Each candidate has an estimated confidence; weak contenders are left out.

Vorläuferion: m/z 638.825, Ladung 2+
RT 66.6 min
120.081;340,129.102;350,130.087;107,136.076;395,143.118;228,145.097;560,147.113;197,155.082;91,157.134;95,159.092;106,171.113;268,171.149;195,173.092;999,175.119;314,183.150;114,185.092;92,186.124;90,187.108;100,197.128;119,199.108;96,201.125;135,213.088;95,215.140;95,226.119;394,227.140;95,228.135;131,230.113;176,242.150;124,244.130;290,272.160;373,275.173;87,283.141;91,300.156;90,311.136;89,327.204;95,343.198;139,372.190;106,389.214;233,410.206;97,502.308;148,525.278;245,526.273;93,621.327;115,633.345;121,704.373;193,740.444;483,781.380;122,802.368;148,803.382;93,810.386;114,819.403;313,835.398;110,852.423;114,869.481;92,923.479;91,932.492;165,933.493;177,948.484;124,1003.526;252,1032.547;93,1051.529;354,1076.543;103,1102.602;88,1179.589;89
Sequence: PQGAINTSFWR (0.99)
Mods: none
Formula: C58H85N17O16
Matched intensity: 17%
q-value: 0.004
Residues whose order the peaks leave open: N6-W10
Ions assigned:
120.081;340 (imm(F)),129.102;350 (n/a),130.087;107 (n/a),136.076;395 (n/a),143.118;228 (n/a),145.097;560 (n/a),147.113;197 (n/a),155.082;91 (n/a),157.134;95 (n/a),159.092;106 (imm(W)),171.113;268 (n/a),171.149;195 (n/a),173.092;999 (n/a),175.119;314 (y1),183.150;114 (n/a),185.092;92 (n/a),186.124;90 (n/a),187.108;100 (n/a),197.128;119 (n/a),199.108;96 (n/a),201.125;135 (n/a),213.088;95 (n/a),215.140;95 (n/a),226.119;394 (b2),227.140;95 (n/a),228.135;131 (n/a),230.113;176 (n/a),242.150;124 (n/a),244.130;290 (n/a),272.160;373 (n/a),275.173;87 (n/a),283.141;91 (b3),300.156;90 (n/a),311.136;89 (n/a),327.204;95 (n/a),343.198;139 (n/a),372.190;106 (n/a),389.214;233 (n/a),410.206;97 (n/a),502.308;148 (n/a),525.278;245 (n/a),526.273;93 (y9^2+),621.327;115 (n/a),633.345;121 (n/a),704.373;193 (n/a),740.444;483 (n/a),781.380;122 (n/a),802.368;148 (n/a),803.382;93 (n/a),810.386;114 (y6),819.403;313 (n/a),835.398;110 (n/a),852.423;114 (n/a),869.481;92 (n/a),923.479;91 (y7),932.492;165 (n/a),933.493;177 (n/a),948.484;124 (n/a),1003.526;252 (n/a),1032.547;93 (n/a),1051.529;354 (y9),1076.543;103 (n/a),1102.602;88 (n/a),1179.589;89 (y10)

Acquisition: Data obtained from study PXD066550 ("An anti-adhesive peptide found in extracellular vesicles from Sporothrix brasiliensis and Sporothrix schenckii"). Organism(s): Sporothrix sp. Extracellular vesicles were isolated from two sporotrichosis agents, Sporothrix brasiliensis and Sporothrix schenckii, grown on solid medium, and their protein cargo was characterised by label-free proteomics to find shared and species-specific components. Three biological replicates per species were run, mostly in technical duplicate. Protease used: trypsin. Instrument: Orbitrap Exploris 480, HCD.